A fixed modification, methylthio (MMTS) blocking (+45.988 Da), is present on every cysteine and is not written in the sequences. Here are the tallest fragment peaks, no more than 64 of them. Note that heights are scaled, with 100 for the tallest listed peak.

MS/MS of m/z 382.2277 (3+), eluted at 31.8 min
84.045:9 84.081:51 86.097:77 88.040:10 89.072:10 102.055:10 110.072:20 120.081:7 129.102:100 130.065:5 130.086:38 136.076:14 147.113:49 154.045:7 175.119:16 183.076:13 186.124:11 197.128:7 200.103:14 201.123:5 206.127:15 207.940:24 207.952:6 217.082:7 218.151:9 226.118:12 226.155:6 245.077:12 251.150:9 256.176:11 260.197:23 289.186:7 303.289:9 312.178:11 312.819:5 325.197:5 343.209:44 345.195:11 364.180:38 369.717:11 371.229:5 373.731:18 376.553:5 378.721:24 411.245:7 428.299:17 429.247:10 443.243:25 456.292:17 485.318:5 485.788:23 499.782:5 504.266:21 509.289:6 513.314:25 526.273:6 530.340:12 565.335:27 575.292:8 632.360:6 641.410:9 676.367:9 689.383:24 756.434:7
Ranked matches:
  RVSIGKDELK: very high, 99%
Chemical formula: C49H89N15O16
Error: +0.1 ppm
Backbone bonds with an ion: 8 of 9
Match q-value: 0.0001
Source protein: Negative elongation factor D (Nelfcd, Q922L6)
Residues: 376-385
Organism: Mus musculus
Labelled peaks: 147.113 = y1 | 260.197 = y2 | 504.266 = y4 | 632.360 = y5 | 689.383 = y6 | 345.195 = y6²⁺ | 256.176 = b2 | 343.209 = b3 | 456.292 = b4 | 513.314 = b5 | 641.410 = b6 | 756.434 = b7 | 378.721 = b7²⁺ | 443.243 = b8²⁺ | 499.782 = b9²⁺ | 129.102 = y1-H2O | 130.086 = y1-NH3 | 371.229 = y3-H2O | 120.081 = b2-NH3²⁺ | 325.197 = b3-H2O | 369.717 = b7-H2O²⁺ | 428.299 = a4 | 485.318 = a5 | 376.553 = p-NH3³⁺ | 186.124 = int. GK | 201.123 = int. SI | 217.082 = int. DE-CO | 245.077 = int. DE | 84.045 = imm E-H2O | 84.081 = imm K-NH3 | 86.097 = imm L/I | 88.040 = imm D | 102.055 = imm E

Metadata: Sample species: Mus musculus. Recorded for this sample: strain: TSGFP trophoblast stem cell line; material: trophoblast stem cells; genotype: Tbl1x-3xFlag overexpression; treatment: PD0325901; dose: 3 µM; extract: anti-FLAG co-immunoprecipitation of nuclear extract, on-bead digest; method: Q Exactive HF. The protease here was trypsin. Fragmentation mode: HCD.